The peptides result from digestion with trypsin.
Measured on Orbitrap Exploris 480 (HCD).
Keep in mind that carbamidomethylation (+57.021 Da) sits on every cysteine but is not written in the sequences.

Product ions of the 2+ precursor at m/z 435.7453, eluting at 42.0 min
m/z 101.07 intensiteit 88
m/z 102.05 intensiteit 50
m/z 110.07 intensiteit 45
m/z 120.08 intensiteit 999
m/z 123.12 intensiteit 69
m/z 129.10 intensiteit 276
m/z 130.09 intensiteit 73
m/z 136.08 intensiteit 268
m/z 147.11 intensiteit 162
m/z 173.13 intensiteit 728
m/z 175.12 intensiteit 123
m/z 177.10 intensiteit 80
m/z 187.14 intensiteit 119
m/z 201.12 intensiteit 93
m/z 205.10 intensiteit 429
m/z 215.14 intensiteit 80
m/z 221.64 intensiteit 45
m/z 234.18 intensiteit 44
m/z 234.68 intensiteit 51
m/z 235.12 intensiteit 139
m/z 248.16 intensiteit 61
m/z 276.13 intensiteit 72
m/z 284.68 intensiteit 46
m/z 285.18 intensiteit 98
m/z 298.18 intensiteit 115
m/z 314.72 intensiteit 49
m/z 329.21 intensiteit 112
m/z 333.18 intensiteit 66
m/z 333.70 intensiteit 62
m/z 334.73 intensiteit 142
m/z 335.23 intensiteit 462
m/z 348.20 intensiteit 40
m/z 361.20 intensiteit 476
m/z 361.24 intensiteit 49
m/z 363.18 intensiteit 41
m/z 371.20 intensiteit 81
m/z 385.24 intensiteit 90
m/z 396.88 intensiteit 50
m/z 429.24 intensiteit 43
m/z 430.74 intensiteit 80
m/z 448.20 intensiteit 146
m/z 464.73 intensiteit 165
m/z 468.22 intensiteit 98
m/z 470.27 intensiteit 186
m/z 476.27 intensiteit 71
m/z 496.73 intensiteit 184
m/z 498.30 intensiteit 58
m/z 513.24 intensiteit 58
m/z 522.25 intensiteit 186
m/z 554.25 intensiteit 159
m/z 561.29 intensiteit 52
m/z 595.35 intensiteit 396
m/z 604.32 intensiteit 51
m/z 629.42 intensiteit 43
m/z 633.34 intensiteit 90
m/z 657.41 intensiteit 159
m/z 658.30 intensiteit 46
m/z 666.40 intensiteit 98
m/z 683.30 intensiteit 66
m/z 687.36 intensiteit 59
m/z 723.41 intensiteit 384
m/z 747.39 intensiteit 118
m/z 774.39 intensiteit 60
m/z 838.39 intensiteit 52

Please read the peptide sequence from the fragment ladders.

Precursor m/z 435.7453, charge 2+, neutral mass 869.476 Da.

Starting from water plus a proton (19.018), the y series reads from the C-terminus:
y1 147.11: +128.09 = K
y2 248.16: +101.05 = T
y3 361.24: +113.08 = L/I
y4 498.30: +137.06 = H
y5 595.35: +97.05 = P
y6 666.40: +71.05 = A
y7 723.41: +57.01 = G
Mass difference, last y ion to MH+: 147.07 = F

Series: b; read from: N-terminus; start: a proton (1.007):
b2 205.10: +204.09 = a gap that fits F + G (order open)
b3 276.13: +71.03 = A

The matching sequence is FGAPHITK, which has a calculated mass of 869.476 Da. The masses do not tell L from I, so that choice is not read from the ladders.

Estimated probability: 99%
Interpreted peaks: imm H 110.07, imm F 120.08, y1-H2O 129.10, y1-NH3 130.09, y1 147.11, a2 177.10, b2 205.10, y2 248.16, b3 276.13, y5 2+ 298.18, y6 2+ 333.70, internal PHI 348.20, y3 361.24, internal GAPH 363.18, y4 498.30, y5 595.35, y6 666.40, y7 723.41